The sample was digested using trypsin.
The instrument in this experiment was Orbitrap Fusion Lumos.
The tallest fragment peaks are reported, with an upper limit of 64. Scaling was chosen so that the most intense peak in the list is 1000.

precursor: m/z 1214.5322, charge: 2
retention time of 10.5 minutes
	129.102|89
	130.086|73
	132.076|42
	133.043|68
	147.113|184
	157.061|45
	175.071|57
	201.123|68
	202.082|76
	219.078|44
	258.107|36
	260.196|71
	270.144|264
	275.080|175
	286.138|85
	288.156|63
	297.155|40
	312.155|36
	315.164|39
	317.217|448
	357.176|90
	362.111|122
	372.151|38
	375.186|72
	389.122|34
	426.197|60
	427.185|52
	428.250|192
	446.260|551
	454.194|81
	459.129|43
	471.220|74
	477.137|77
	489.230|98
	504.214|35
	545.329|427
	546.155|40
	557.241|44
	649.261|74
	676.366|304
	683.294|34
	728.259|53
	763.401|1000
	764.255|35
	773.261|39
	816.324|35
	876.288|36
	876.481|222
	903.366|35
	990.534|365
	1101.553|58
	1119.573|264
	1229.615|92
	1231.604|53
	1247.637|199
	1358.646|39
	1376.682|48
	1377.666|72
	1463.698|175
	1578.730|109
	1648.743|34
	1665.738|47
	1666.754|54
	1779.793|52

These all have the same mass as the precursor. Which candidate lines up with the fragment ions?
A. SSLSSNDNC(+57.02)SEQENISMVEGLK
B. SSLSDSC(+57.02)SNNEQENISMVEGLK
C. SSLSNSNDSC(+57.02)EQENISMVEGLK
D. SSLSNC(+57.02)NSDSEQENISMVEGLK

Option D: SSLSNC(+57.02)NSDSEQENISMVEGLK. Per candidate, the matched b and y ions number 16 for A, 15 for B, 16 for C and 21 for D.

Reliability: 0.99
Interpreted peaks:
- 763.401: y7
- 446.260: y4
- 317.217: y3
- 545.329: y5
- 990.534: y9
- 676.366: y6
- 270.144: b3-H2O
- 1119.573: y10
- 876.481: y8
- 1247.637: y11
- 428.250: y4-H2O
- 147.113: y1
- 275.080: int NC(+57.02)
- 1463.698: y13
- 362.111: int SNC(+57.02)
- 1578.730: y14
- 489.230: b5
- 1229.615: y11-H2O
- 357.176: b4-H2O
- 129.102: y1-H2O
- 286.138: int VEG
- 477.137: int C(+57.02)NSD
- 202.082: int SN
- 649.261: b6
- 471.220: b5-H2O
- 130.086: y1-NH3
- 375.186: b4
- 260.196: y2
- 133.043: C(cam) immonium
- 201.123: int SL
- 288.156: b3
- 1101.553: y10-H2O
- 175.071: b2
- 1666.754: y15+i
- 1779.793: y16
- 1376.682: y12
- 1665.738: y15
- 157.061: b2-H2O
- 219.078: int SM
- 297.155: int LSN-H2O
- 1358.646: y12-H2O
- 315.164: int LSN
- 372.151: int QEN
- 258.107: int EQ
- 1648.743: y15-NH3
- 389.122: int NC(+57.02)N